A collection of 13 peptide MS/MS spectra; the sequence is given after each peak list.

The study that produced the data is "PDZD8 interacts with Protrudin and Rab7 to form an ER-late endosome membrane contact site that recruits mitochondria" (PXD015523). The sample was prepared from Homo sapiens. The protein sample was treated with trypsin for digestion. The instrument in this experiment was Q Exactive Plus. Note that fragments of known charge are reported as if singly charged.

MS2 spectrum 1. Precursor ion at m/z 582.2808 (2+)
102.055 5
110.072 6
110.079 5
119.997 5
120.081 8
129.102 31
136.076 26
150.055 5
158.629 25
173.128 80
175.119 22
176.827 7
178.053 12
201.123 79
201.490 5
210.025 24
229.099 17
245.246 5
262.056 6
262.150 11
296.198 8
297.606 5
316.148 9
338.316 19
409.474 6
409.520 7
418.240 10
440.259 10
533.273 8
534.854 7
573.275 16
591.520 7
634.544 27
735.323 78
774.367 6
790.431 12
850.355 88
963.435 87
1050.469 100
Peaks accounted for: a2 (173.128) | y1 (175.119) | b2 (201.123) | y2 (262.150) | b3-H2O (296.198) | internal SLD (316.148) | y4 (418.240) | y5 (533.273) | p-H2O²⁺ (573.275) | y7 (735.323) | y8 (850.355) | y9 (963.435) | y10 (1050.469)
Ranked matches: {"ISLDSDDGVSR": "99%"}

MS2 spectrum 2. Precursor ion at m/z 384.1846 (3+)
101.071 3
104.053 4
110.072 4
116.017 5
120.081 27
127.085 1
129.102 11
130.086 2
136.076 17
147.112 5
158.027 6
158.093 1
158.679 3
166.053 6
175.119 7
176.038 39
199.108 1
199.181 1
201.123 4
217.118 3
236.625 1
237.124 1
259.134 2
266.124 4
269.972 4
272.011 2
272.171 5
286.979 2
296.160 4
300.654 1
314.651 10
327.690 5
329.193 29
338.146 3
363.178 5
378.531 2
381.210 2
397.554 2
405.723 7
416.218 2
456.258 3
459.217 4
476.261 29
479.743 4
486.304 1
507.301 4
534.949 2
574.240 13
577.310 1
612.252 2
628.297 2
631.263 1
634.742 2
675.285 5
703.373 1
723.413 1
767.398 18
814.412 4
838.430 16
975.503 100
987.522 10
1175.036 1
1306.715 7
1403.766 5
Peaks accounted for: immonium M (104.053) | immonium F (120.081) | y1-NH3 (158.093) | y1 (175.119) | y2 (272.171) | y3 (329.193) | b6²⁺ (338.146) | b4 (459.217) | y4 (476.261) | b5 (574.240) | y5 (577.310) | b6 (675.285)
Ranked matches: {"MRGNDTFGPR": "99%"}

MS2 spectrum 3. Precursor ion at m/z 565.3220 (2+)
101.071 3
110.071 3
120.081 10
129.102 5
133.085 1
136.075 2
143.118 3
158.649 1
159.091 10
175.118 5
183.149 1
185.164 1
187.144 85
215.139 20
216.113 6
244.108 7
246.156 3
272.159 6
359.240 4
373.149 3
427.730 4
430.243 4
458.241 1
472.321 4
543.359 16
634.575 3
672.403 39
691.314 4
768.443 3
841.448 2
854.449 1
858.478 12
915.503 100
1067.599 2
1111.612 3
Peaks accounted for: immonium W (159.091) | y1 (175.118) | a2 (187.144) | b2 (215.139) | internal GW-CO (216.113) | internal GW (244.108) | y2 (246.156) | b3 (272.159) | y3 (359.240) | internal GWE (373.149) | a4 (430.243) | b4 (458.241) | y4 (472.321) | y5 (543.359) | y6 (672.403) | y7-NH3 (841.448) | y7 (858.478) | y8 (915.503)
Ranked matches: {"TLGWEALLAR": "99%"}

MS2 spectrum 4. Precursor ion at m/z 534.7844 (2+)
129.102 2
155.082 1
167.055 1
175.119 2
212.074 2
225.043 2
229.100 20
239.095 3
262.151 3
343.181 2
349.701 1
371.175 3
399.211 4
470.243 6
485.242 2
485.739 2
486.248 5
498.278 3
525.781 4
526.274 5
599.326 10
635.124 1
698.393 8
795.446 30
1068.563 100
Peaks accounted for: y1 (175.119) | a3 (343.181) | y8²⁺ (349.701) | b3 (371.175) | b4 (470.243) | y6-NH3 (485.242) | p-H2O²⁺ (525.781) | p-NH3²⁺ (526.274) | y7 (599.326) | y8 (698.393) | y9 (795.446) | p (1068.563)
Ranked matches: {"LC[Carbamidomethyl]PVPAAGGAR": "90%"}

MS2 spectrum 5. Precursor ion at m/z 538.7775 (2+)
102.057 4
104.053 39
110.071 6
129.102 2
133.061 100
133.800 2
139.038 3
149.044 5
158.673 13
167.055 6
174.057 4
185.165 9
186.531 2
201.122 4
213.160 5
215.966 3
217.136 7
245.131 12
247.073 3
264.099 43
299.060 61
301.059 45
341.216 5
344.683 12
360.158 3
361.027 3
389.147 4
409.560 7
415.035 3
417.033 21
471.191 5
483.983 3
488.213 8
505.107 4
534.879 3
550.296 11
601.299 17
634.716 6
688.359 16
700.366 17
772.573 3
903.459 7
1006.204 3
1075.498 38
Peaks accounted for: immonium M (104.053) | y1 (133.061) | a2 (185.165) | b2 (213.160) | internal LM-CO (217.136) | internal LM (245.131) | y2-NH3 (247.073) | y2 (264.099) | b3 (341.216) | y3-NH3 (360.158) | internal QME (389.147) | internal VQME (488.213) | b5 (601.299) | b6 (700.366)
Ranked matches: {"LVQMEVLMN": "99%"}

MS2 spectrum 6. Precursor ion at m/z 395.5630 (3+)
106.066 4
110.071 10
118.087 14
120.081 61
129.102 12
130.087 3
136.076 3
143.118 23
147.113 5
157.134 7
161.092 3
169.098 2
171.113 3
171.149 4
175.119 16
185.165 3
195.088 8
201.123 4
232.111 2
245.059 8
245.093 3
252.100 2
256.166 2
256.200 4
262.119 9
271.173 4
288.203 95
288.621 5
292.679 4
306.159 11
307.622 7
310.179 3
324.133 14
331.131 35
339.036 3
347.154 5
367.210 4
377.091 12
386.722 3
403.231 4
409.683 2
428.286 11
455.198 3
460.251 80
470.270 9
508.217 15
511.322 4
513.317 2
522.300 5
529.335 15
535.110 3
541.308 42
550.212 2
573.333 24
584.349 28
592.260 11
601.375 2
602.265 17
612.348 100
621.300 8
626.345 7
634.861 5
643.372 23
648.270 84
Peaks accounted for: internal LG-CO (143.118) | internal LG (171.113) | y1 (175.119) | internal AAL (256.166) | y2-NH3 (271.173) | y2 (288.203) | y3 (403.231) | y4 (460.251) | b4 (470.270) | a5 (513.317) | b5 (541.308) | y5 (573.333) | a6 (584.349) | b6 (612.348)
Ranked matches: {"LREAAALGDIR": "99%"}

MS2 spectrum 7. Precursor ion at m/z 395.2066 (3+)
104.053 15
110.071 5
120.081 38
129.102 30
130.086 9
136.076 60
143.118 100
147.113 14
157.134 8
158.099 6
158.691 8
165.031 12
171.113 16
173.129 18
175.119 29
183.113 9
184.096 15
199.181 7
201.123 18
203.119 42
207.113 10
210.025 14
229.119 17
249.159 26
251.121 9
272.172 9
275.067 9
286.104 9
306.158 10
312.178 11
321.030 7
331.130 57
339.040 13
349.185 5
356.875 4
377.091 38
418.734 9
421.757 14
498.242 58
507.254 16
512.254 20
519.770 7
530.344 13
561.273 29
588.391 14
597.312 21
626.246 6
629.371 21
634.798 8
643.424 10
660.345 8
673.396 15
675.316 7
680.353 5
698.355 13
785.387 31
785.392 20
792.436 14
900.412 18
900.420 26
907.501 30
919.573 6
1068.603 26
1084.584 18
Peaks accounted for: immonium H (110.071) | a2 (143.118) | b2 (171.113) | y1 (175.119) | y2 (312.178) | y4 (498.242) | y9²⁺ (507.254) | y5 (597.312) | y6-H2O (680.353) | y6 (698.355) | y7 (785.392) | y8 (900.420)
Ranked matches: {"GIIDSTVGEHR": "99%"}

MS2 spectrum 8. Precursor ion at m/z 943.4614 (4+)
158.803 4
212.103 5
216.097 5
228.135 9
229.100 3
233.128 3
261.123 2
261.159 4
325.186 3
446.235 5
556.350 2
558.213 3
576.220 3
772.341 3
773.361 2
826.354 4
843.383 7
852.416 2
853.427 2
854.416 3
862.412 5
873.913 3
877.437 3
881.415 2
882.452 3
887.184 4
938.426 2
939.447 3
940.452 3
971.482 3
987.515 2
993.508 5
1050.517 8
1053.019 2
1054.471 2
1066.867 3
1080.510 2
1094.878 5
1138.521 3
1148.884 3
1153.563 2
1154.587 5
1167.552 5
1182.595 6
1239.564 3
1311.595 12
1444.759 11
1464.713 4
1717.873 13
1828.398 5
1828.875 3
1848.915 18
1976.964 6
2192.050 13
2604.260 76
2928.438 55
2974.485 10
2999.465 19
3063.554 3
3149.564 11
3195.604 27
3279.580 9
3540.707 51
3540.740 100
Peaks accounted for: internal PN (212.103) | b2 (216.097) | internal NL (228.135) | internal PNL (325.186) | y4 (446.235) | b6-H2O (558.213) | b6 (576.220) | b8 (772.341) | b9-NH3 (826.354) | b9 (843.383) | y19²⁺ (1053.019) | b11 (1054.471) | b12 (1167.552) | y14 (1444.759) | y27²⁺ (1464.713) | y16 (1717.873) | y35²⁺ (1828.875) | y17 (1848.915) | y18 (1976.964) | y20 (2192.050) | y24 (2604.260) | y27 (2928.438) | y28 (2999.465) | y30 (3195.604)
Ranked matches: {"NTSGSEPVAPNLPSDLSQQMC[Carbamidomethyl]LPASHAVSVIHPSSR": "90%"}

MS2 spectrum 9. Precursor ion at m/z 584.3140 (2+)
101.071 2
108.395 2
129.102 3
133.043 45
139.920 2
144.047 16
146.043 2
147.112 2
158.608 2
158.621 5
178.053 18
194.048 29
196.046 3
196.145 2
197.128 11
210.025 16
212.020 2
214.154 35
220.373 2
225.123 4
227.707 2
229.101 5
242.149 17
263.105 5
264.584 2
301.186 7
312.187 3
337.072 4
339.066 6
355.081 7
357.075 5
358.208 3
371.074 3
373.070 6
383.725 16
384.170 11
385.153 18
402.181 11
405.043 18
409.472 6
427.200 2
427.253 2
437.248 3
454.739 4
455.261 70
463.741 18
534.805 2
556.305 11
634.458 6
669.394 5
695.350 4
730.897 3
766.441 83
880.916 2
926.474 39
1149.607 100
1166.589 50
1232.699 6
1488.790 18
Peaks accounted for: a1 (101.071) | y1-H2O (129.102) | immonium C(cam) (133.043) | y1 (147.112) | a2 (214.154) | b2-NH3 (225.123) | b2 (242.149) | y3 (301.186) | y4 (358.208) | y8²⁺ (383.725) | b3-H2O (384.170) | b3-NH3 (385.153) | b3 (402.181) | y9-H2O²⁺ (454.739) | y5 (455.261) | y9²⁺ (463.741) | y6 (556.305) | y7 (669.394) | b6-H2O (695.350) | y8 (766.441) | y9 (926.474)
Ranked matches: {"QLC[Carbamidomethyl]PLTPGPGK": "99%"}

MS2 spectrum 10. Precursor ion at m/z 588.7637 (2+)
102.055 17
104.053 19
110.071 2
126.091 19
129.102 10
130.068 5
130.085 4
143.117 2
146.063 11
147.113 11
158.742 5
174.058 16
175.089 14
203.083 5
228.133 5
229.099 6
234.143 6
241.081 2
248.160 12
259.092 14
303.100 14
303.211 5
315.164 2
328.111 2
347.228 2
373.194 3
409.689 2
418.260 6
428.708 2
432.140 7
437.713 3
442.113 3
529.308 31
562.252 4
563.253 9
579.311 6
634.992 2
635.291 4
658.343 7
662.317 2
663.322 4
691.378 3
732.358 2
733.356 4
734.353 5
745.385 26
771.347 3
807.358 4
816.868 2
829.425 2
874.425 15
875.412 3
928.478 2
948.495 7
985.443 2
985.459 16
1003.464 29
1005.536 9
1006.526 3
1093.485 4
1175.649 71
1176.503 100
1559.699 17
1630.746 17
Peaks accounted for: immonium E (102.055) | immonium M (104.053) | y1-H2O (129.102) | y1-NH3 (130.085) | a1 (146.063) | y1 (147.113) | b1 (174.058) | b2 (303.100) | y2 (303.211) | y6²⁺ (373.194) | y7-H2O²⁺ (428.708) | b3 (432.140) | y7²⁺ (437.713) | y4 (529.308) | y5 (658.343) | y6 (745.385) | y7 (874.425) | y8-H2O (985.459) | y8 (1003.464)
Ranked matches: {"[Acetyl]-MEESEPERK": "99%"}

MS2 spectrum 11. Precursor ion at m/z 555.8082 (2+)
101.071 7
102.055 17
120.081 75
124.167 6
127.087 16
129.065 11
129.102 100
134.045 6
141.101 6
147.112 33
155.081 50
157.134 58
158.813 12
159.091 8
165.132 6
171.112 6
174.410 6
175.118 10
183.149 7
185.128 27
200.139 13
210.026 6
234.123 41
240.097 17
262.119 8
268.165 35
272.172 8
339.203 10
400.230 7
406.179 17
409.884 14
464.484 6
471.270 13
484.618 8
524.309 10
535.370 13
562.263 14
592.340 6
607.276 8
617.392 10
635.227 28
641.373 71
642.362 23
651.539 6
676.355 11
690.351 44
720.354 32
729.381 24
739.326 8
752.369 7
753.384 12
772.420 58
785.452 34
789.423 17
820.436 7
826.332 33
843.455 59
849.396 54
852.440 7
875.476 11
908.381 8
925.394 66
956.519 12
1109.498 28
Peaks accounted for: immonium Q (101.071) | a2 (127.087) | b2 (155.081) | y1 (175.118) | b3 (268.165) | y2 (272.172) | b4 (339.203) | y3 (400.230) | y4 (471.270) | y6 (641.373) | y7 (772.420) | y8 (843.455) | y9 (956.519)
Ranked matches: {"GPLAMGLAQPR": "99%"}

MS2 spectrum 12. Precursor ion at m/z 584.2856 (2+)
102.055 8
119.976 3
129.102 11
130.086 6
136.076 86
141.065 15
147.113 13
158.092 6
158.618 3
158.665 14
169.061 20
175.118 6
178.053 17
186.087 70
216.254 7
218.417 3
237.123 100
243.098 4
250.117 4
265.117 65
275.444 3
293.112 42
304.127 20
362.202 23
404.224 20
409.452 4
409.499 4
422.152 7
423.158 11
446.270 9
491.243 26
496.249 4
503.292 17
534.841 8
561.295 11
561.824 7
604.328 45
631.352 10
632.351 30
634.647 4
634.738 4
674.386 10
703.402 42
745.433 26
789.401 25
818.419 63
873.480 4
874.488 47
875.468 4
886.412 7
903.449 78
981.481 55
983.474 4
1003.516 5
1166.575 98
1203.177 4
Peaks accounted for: immonium Y (136.076) | y1-NH3 (158.092) | y1 (175.118) | a2 (237.123) | b2 (265.117) | y4 (446.270) | y5 (561.295) | y6 (674.386) | y7 (789.401) | y8 (903.449)
Ranked matches: {"TYNDIDAVTR": "98%"}

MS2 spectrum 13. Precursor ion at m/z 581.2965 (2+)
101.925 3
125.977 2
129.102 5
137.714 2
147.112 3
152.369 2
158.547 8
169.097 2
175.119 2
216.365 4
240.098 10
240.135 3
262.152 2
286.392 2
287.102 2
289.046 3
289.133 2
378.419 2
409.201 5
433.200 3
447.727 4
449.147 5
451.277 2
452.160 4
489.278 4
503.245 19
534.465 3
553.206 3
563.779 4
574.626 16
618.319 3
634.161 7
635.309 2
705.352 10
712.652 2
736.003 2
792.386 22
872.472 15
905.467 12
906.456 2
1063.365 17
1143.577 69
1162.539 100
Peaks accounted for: y1 (175.119) | b2-NH3 (240.098) | y2 (262.152) | y4 (489.278) | y5 (618.319) | y6 (705.352) | y7 (792.386) | y8 (905.467)
Ranked matches: {"QQLSSEQVSR": "99%"}